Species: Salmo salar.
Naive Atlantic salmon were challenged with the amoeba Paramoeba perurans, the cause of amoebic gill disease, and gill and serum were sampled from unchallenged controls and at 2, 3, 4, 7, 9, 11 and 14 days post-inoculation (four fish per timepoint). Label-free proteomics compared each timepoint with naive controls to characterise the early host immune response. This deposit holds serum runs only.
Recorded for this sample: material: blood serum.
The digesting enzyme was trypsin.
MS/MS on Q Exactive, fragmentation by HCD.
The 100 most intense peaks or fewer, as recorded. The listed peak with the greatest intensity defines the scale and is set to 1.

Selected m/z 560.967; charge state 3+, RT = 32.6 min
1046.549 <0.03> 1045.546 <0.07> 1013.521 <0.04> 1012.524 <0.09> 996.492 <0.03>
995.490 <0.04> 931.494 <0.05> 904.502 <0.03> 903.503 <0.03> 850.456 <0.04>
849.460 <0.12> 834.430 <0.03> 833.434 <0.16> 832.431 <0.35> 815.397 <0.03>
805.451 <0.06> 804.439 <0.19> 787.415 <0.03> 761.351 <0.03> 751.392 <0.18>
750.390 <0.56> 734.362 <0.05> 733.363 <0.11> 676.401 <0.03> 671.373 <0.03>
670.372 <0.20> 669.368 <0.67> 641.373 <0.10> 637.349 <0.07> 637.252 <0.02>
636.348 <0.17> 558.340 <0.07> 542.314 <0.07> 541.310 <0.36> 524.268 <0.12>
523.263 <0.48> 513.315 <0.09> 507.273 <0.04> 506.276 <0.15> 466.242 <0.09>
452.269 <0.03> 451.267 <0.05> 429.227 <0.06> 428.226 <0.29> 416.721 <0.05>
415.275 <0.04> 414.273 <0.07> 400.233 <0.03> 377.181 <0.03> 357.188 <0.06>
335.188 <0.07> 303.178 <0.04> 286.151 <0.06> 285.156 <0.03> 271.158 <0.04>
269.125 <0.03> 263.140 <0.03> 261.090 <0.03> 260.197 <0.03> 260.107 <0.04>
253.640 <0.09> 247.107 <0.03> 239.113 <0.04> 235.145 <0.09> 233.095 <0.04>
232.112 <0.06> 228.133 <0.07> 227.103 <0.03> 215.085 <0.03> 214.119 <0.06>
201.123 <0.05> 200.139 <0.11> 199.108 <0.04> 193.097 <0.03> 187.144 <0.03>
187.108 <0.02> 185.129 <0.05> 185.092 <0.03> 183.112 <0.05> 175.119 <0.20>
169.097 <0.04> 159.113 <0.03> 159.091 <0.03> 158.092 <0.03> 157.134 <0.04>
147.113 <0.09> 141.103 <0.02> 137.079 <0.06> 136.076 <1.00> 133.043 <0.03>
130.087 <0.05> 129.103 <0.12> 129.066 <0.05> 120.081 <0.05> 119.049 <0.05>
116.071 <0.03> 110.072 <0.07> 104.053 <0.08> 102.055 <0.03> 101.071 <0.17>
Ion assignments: 175.12: y1 | 303.18: y2 | 466.24: y3 | 523.26: y4 | 636.35: y5 | 750.39: y6 | 849.46: y7 | 1012.52: y8 | 357.19: b3 | 428.23: b4 | 541.31: b5 | 271.16: b5 2+ | 669.37: b6 | 335.19: b6 2+ | 832.43: b7 | 416.72: b7 2+ | 931.49: b8 | 1045.55: b9 | 158.09: y1-NH3 | 286.15: y2-NH3 | 733.36: y6-NH3 | 995.49: y8-NH3 | 400.23: a4 | 513.32: a5 | 641.37: a6 | 804.44: a7 | 903.50: a8 | 157.13: int(AL-CO) | 185.13: int(AL) | 200.14: int(NL-CO) | 214.12: int(VN) | 228.13: int(NL) | 235.15: int(YV-CO) | 263.14: int(YV) | 285.16: int(NLG) | 377.18: int(YVN) | 101.07: immonium Q | 102.06: immonium E | 136.08: immonium Y | 137.08: immonium Y isotope | 429.23: b4 isotope | 524.27: y4 isotope | 542.31: b5 isotope | 637.35: y5 isotope | 670.37: b6 isotope | 671.37: b6 2nd isotope | 734.36: y6-NH3 isotope | 751.39: y6 isotope | 833.43: b7 isotope | 834.43: b7 2nd isotope | 850.46: y7 isotope | 904.50: a8 isotope | 996.49: y8-NH3 isotope | 1013.52: y8 isotope | 1046.55: b9 isotope
Best hit: RAEALQYVNLGYQR, 0.99
Mods: none
Molecular formula: C74H117N23O22
Calculated mass: 1679.8744 Da
Intensity explained: 78%
Cleavages seen: 11 of 13
Source protein: Complement C3 (LOC106569365, A0A1S3LZ12)
Taxon: Salmo salar
Neutral mass: 1679.879 Da
Residues the ladder does not order: R1-E3